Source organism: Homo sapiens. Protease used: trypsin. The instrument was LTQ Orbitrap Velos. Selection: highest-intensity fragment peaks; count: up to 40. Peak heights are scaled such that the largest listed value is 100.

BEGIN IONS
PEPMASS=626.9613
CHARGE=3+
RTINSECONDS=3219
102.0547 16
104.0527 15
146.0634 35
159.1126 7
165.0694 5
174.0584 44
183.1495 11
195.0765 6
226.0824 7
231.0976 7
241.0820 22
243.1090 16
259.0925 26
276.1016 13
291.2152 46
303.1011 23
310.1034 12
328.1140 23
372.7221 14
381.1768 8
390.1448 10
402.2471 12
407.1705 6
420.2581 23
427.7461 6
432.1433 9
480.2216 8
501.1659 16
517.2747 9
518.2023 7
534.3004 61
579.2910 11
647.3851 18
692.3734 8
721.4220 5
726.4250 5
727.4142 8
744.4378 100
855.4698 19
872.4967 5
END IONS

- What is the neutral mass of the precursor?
  The expression (m/z − 1.00728) × 3 evaluates to 1877.862 Da.

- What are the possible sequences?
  {"[Acetyl]-MEESVNQM[Oxidation]QPLNEK[iTRAQ4plex]": 0.99}

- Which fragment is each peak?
  744.44 y5, 534.30 y3, 291.22 y1, 174.06 b1, 146.06 a1, 259.09 EE internal, 420.26 y2, 303.10 b2, 241.08 EE-H2O internal, 855.47 y6-NH3, 647.39 y4, 243.11 NQ internal, 501.17 b4-H2O, 102.05 immonium E, 104.05 immonium M, 372.72 y5^2, 276.10 QM[Oxidation] internal, 402.25 y2-H2O, 390.14 NQM[Oxidation] internal, 517.27 y3-NH3, 432.14 b3, 727.41 y5-NH3, 231.10 EE-CO internal, 518.20 NQM[Oxidation]Q internal, 427.75 y6-H2O^2, 726.43 y5-H2O, 872.50 y6

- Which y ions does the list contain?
  y1, y2, y3, y4, y5 and y6.

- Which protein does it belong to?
  RNA-binding protein RO60 (RO60, P10155), residues 1 to 14.

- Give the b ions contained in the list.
  b1, b2 and b3.

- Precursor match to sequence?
  Since the calculated m/z is 626.9613, the error works out to 0.0 ppm.